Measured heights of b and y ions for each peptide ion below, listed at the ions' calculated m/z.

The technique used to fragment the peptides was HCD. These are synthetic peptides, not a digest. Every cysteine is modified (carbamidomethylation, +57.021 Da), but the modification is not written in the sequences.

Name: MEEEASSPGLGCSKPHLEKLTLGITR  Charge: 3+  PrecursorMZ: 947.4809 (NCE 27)
{175.119, 2} <y1+>; {261.090, 16} <b2+>; {390.133, 11} <b3+>; {446.272, 2} <y4+>; {519.176, 10} <b4+>; {559.356, 1} <y5+>; {590.213, 9} <b5+>; {660.404, 3} <y6+>;
{677.245, 4} <b6+>; {689.414, 10} <y12++>; {753.462, 1} <y13++>; {764.277, 4} <b7+>; {773.488, 3} <y7+>; {796.978, 3} <y14++>; {876.993, 3} <y15++>; {901.583, 4} <y8+>;
{905.504, 20} <y16++>; {962.046, 2} <y17++>; {970.430, 2} <b18++>; {990.557, 9} <y18++>; {1034.477, 1} <b19++>; {1039.083, 100} <y19++>; {1082.599, 31} <y20++>; {1126.115, 42} <y21++>;
{1143.710, 1} <y10+>; {1161.634, 24} <y22++>; {1226.155, 11} <y23++>; {1290.676, 10} <y24++>; {1377.821, 10} <y12+>

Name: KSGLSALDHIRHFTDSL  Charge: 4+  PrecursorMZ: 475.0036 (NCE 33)
{110.071, 28} <imm(H)>; {132.102, 100} <y1+>; {216.134, 8} <b2+>; {219.134, 23} <y2+>; {273.156, 8} <b3+>; {386.240, 15} <b4+>; {386.714, 1} <b8++>; {439.246, 8} <b12+++>;
{455.243, 21} <b9++>; {473.272, 10} <b5+>; {488.269, 7} <b13+++>; {521.951, 15} <b14+++>; {544.309, 18} <b6+>; {560.294, 95} <b15+++>; {561.293, 15} <y15+++>; {563.294, 10} <y9++>;
{589.304, 37} <b16+++>; {620.807, 6} <y10++>; {658.365, 20} <b12++>; {677.349, 8} <y11++>; {712.868, 3} <y12++>; {731.899, 9} <b13++>; {756.384, 6} <y13++>; {772.420, 20} <b8+>;
{782.423, 3} <b14++>; {839.937, 13} <b15++>; {841.436, 2} <y15++>; {909.479, 2} <b9+>; {988.521, 2} <y8+>

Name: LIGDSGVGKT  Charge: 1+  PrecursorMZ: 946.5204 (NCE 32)
{227.175, 20} <b2+>; {248.160, 43} <y2+>; {284.197, 9} <b3+>; {305.182, 54} <y3+>; {399.224, 25} <b4+>; {404.250, 29} <y4+>; {461.272, 46} <y5+>; {486.256, 8} <b5+>;
{543.277, 39} <b6+>; {548.304, 100} <y6+>; {642.346, 45} <b7+>; {663.331, 17} <y7+>; {699.367, 16} <b8+>; {720.352, 67} <y8+>; {827.462, 28} <b9+>; {833.436, 32} <y9+>

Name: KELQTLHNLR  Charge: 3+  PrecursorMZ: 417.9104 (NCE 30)
{175.119, 14} <y1+>; {250.147, 2} <b4++>; {258.145, 3} <b2+>; {270.156, 45} <y4++>; {288.203, 10} <y2+>; {300.671, 1} <b5++>; {326.698, 8} <y5++>; {377.222, 11} <y6++>;
{402.246, 55} <y3+>; {425.743, 4} <b7++>; {441.251, 15} <y7++>; {482.764, 2} <b8++>; {497.793, 37} <y8++>; {499.287, 5} <b4+>; {539.305, 100} <y4+>; {562.315, 48} <y9++>;
{600.335, 9} <b5+>; {652.389, 23} <y5+>; {713.419, 5} <b6+>; {753.437, 35} <y6+>; {881.495, 13} <y7+>

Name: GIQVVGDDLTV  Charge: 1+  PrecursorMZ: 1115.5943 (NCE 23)
{299.171, 21} <b3+>; {398.240, 49} <b4+>; {497.308, 62} <b5+>; {554.330, 11} <b6+>; {619.293, 11} <y6+>; {669.357, 17} <b7+>; {718.362, 43} <y7+>; {784.384, 31} <b8+>;
{817.430, 14} <y8+>; {897.468, 100} <b9+>; {945.489, 18} <y9+>; {998.515, 76} <b10+>

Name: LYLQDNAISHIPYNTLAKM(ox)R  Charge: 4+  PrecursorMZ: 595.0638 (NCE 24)
{277.155, 32} <b2+>; {390.239, 4} <b3+>; {521.286, 4} <y4+>; {555.292, 12} <y9++>; {578.293, 1} <b10++>; {582.310, 4} <y15+++>; {611.834, 2} <y10++>; {620.653, 13} <y16+++>;
{663.339, 31} <y17+++>; {680.364, 6} <y11++>; {701.034, 100} <y18+++>; {723.880, 7} <y12++>; {755.388, 16} <y19+++>; {780.422, 4} <y13++>; {815.940, 1} <y14++>; {872.962, 4} <y15++>;
{930.475, 8} <y16++>; {931.488, 6} <b8+>; {994.505, 1} <y17++>; {1109.577, 4} <y9+>

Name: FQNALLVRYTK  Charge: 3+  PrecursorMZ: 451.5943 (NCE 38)
{147.113, 52} <y1+>; {248.160, 12} <y2+>; {276.134, 23} <b2+>; {284.166, 3} <y4++>; {333.700, 4} <y5++>; {390.177, 7} <b3+>; {390.242, 18} <y6++>; {411.224, 9} <y3+>;
{446.784, 10} <y7++>; {461.214, 3} <b4+>; {482.303, 4} <y8++>; {539.324, 6} <y9++>; {567.325, 28} <y4+>; {666.393, 73} <y5+>; {779.477, 100} <y6+>; {892.561, 44} <y7+>;
{963.599, 16} <y8+>; {1077.641, 5} <y9+>

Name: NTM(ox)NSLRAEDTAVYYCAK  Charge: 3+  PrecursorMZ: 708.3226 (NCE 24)
{147.113, 11} <y1+>; {216.098, 23} <b2+>; {218.150, 6} <y2+>; {352.657, 6} <y5++>; {363.133, 6} <b3+>; {378.181, 6} <y3+>; {402.191, 8} <y6++>; {417.200, 6} <b7++>;
{452.719, 11} <b8++>; {488.234, 13} <y8++>; {517.240, 15} <b9++>; {541.244, 32} <y4+>; {574.754, 15} <b10++>; {625.278, 26} <b11++>; {660.796, 28} <b12++>; {704.307, 100} <y5+>;
{710.330, 15} <b13++>; {723.838, 19} <y12++>; {780.380, 19} <y13++>; {803.376, 60} <y6+>; {823.896, 25} <y14++>; {874.413, 30} <y7+>; {880.917, 47} <y15++>; {954.435, 87} <y16++>;
{975.460, 17} <y8+>; {1004.959, 6} <y17++>; {1090.487, 21} <y9+>; {1148.500, 6} <b10+>

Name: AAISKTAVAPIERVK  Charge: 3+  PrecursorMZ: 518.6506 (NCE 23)
{143.081, 9} <b2+>; {147.113, 2} <y1+>; {256.166, 4} <b3+>; {343.198, 4} <b4+>; {371.235, 100} <y6++>; {402.282, 1} <y3+>; {406.753, 24} <y7++>; {407.245, 15} <b9++>;
{455.771, 4} <b10++>; {456.287, 2} <y8++>; {471.293, 25} <b5+>; {531.325, 6} <y4+>; {542.330, 5} <y10++>; {606.377, 4} <y11++>; {643.377, 5} <b7+>; {644.409, 5} <y5+>;
{649.893, 16} <y12++>; {704.420, 1} <b14++>; {706.435, 14} <y13++>; {741.462, 22} <y6+>; {741.954, 2} <y14++>; {742.446, 18} <b8+>; {812.499, 2} <y7+>; {813.483, 12} <b9+>